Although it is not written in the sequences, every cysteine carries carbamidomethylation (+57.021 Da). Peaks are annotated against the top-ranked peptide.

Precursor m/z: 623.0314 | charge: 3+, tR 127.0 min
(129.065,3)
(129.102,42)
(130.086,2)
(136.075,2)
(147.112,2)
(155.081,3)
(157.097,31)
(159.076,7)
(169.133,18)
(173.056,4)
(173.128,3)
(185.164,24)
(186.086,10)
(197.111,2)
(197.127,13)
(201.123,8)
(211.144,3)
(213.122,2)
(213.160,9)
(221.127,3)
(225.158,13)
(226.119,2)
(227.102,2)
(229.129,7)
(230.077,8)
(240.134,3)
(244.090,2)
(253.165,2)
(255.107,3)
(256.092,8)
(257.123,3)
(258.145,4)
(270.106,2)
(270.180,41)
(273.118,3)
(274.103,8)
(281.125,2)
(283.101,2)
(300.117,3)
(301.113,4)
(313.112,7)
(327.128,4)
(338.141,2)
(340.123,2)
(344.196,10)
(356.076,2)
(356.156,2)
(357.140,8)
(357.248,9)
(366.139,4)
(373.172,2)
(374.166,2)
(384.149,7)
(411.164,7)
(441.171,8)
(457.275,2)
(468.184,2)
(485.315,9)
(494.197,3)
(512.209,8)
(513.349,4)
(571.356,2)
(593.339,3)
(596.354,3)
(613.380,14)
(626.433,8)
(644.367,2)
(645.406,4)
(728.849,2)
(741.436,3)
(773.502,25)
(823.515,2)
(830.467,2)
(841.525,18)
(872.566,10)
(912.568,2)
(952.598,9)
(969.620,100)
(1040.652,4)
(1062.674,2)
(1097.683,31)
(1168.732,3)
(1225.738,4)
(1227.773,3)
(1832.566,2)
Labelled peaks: [(147.112, "y1"), (357.248, "y3"), (513.349, "y4"), (626.433, "y5"), (773.502, "y6"), (872.566, "y7"), (969.620, "y8"), (485.315, "y8^2"), (1040.652, "y9"), (1097.683, "y10"), (1225.738, "y12"), (157.097, "b2"), (270.180, "b3"), (130.086, "y1-NH3"), (952.598, "y8-NH3"), (129.102, "a2"), (129.065, "internal GA"), (159.076, "internal TG"), (169.133, "internal PV-CO"), (173.056, "internal GD"), (173.128, "internal VT-CO"), (185.164, "internal VL-CO"), (186.086, "internal GAG"), (197.127, "internal PV"), (201.123, "internal VT"), (211.144, "internal PL"), (213.160, "internal VL"), (226.119, "internal GAP"), (230.077, "internal GDG"), (240.134, "internal VTG-H2O"), (244.090, "internal DGA"), (256.092, "internal TGD-H2O"), (257.123, "internal GAGA"), (258.145, "internal VTG"), (274.103, "internal TGD"), (301.113, "internal GDGA"), (344.196, "internal PVF"), (373.172, "internal VTGD"), (613.380, "internal PVFLR")]
Peptide call: GVLVTGDGAGAPVFLRPLK [almost certain]
Mods: none
Precursor error: -0.2 ppm
Explained intensity: 74%
Source protein: Striated muscle-specific serine/threonine-protein kinase (Speg, Q62407)
Measured neutral mass: 1866.072 Da

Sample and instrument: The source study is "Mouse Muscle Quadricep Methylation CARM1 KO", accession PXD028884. The material is from Mus musculus. Urea lysis with sonication, reduction/alkylation, trypsin digestion, C18 desalting; high pH SCX fractions (3 elutions) or PTMScan MMA/ADMA/SDMA immunoaffinity enrichment; nanoLC C18 reversed-phase, positive-mode DDA top-10 on Orbitrap. Conditions of this sample: material: quadriceps muscle; genotype: CARM1 muscle knockout; extract: monomethyl arginine immunoaffinity enrichment. The digesting enzyme was trypsin. Acquisition: HCD on Q Exactive HF.